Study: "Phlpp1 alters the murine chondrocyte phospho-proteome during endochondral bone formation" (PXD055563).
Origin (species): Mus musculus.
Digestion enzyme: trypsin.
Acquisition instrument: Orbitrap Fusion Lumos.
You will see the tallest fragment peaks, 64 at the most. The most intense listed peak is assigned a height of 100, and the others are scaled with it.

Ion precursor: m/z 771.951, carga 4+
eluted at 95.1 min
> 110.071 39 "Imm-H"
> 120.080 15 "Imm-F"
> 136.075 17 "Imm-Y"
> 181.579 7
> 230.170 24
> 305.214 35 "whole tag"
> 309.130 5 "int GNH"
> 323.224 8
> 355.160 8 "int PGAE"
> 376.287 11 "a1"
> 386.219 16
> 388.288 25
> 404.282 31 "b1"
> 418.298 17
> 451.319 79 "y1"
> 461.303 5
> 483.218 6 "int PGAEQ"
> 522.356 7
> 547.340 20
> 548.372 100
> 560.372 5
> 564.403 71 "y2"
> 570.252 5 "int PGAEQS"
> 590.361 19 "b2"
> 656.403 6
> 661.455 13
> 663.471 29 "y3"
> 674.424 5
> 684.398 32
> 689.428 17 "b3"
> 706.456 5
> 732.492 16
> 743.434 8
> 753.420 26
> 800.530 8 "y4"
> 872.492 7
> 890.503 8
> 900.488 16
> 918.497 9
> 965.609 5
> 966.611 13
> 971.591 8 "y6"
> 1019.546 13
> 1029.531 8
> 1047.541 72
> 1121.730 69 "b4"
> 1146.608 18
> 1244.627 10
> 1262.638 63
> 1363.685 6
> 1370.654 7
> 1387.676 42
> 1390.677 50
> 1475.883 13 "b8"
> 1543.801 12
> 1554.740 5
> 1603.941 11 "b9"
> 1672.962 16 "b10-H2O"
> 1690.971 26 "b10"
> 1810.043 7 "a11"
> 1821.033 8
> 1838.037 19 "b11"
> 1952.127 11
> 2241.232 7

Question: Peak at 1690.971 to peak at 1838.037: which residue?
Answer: The gap is 147.066, which matches phenylalanine (F), residue mass 147.068.

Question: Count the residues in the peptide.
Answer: 19 residues.

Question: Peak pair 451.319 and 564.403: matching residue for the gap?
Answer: The residue matching the gap of 113.084 is leucine or isoleucine (L/I), residue mass 113.084.

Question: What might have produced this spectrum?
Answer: (tmtpro)-VWVK(tmtpro)PGAEQSFLYGNHVLK(tmtpro) (0.99)

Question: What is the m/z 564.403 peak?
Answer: At m/z 564.403 the ion is y2, which denotes the last 2 residues (LK), charge 1+.

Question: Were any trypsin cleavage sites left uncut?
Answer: None.